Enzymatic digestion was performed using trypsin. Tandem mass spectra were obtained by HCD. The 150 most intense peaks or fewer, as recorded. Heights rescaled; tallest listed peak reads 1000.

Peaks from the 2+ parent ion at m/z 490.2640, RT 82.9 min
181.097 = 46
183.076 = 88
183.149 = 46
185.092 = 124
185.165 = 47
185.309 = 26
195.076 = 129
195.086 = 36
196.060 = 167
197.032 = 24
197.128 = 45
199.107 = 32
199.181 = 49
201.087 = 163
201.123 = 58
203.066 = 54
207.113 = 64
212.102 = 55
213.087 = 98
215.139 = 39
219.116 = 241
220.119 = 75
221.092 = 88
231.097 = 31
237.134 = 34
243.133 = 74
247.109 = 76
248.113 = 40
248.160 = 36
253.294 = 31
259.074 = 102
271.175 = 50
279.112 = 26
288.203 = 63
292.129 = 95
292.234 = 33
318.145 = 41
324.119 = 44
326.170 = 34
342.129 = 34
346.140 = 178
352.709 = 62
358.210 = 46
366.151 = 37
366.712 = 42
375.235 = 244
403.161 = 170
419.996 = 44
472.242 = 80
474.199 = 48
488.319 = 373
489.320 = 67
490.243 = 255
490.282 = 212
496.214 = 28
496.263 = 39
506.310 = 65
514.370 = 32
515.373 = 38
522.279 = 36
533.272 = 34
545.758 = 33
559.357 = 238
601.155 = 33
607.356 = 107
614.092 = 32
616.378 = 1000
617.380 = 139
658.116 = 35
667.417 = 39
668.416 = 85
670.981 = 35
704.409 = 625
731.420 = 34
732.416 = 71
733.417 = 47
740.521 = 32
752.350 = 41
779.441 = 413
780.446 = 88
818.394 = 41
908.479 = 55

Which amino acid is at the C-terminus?
Residue: arginine (R).

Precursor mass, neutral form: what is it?
978.513 Da, which is the difference m/z − 1.00728 multiplied by 2.

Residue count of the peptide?
Number of residues: 9.

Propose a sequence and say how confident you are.
EAYGALSIR
Estimated probability: 99%

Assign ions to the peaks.
288.203 is y2, 375.235 is y3, 488.319 is y4, 559.357 is y5, 616.378 is y6, 779.441 is y7, 201.087 is b2, 271.175 is y2-NH3, 358.210 is y3-NH3, 183.076 is b2-H2O, 346.140 is b3-H2O, 403.161 is b4-H2O, 474.199 is b5-H2O, 201.123 is internal LS, 221.092 is internal YG, 292.129 is internal AYG, 489.320 is y4 13C, 617.380 is y6 13C, 780.446 is y7 13C

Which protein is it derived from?
Archease domain-containing protein (CT0594, Q8KET8), residues 97 to 105.